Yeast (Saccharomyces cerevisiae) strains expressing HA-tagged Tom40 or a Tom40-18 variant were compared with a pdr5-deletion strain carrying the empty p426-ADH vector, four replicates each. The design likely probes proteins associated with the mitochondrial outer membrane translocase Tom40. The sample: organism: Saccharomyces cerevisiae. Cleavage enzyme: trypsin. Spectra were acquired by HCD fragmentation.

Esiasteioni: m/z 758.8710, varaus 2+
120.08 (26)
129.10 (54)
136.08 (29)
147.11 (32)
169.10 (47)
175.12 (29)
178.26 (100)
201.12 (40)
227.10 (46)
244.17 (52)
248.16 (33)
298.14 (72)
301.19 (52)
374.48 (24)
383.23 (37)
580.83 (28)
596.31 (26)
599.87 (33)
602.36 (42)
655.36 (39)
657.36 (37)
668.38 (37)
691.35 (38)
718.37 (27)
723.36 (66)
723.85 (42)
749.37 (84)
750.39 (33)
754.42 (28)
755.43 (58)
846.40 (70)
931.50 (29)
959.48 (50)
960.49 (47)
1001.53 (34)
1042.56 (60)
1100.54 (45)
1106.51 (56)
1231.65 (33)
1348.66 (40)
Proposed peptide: APEIM(ox)LSYQGYTK, 0.99
Calculated monoisotopic mass: 1515.7279 Da
Share of listed intensity explained: 35%
Bond coverage: 9 of 12
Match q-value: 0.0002
Precursor neutral mass: 1515.727 Da
Order not fixed by the main ion series: I4-M5, S7-Y8, Q9-G10
Annotation:
129.10	y1-18
136.08	Imm-Y
147.11	y1
169.10	b2
248.16	y2
298.14	b3
596.31	y5
691.35	y12-64(2+)
723.36	y12(2+)
846.40	y7
959.48	y8
1106.51	b10
1348.66	y11